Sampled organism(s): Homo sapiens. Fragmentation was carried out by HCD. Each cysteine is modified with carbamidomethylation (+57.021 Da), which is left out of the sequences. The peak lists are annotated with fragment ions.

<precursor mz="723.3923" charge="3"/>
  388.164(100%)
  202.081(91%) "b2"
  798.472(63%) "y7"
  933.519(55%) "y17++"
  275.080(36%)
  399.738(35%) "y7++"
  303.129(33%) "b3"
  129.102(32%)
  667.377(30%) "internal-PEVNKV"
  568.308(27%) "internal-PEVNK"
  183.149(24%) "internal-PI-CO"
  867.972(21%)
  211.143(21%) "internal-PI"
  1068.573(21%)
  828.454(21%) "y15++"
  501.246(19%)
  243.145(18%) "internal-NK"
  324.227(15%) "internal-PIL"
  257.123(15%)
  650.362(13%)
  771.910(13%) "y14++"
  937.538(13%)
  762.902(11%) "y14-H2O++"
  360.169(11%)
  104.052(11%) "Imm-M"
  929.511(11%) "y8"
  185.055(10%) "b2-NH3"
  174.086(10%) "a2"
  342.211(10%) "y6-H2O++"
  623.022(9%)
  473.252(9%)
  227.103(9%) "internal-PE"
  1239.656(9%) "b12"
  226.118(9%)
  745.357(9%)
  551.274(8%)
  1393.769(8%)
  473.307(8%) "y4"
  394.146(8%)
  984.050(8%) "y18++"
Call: SNTPILVDGKDVMPEVNKVL (fairly confident)
Formula: C95H162N24O31S
Precursor error: -0.4 ppm
Intensity explained: 61%
Bonds covered: 7 of 19
From protein: Glucose-6-phosphate isomerase (GPI, P06744)
Protein positions: 107-126
Taxon: Homo sapiens
Neutral mass: 2167.155 Da
Order taken from the database: S1-N2, P4-I5, V7-V12, P14-V16, N17-L20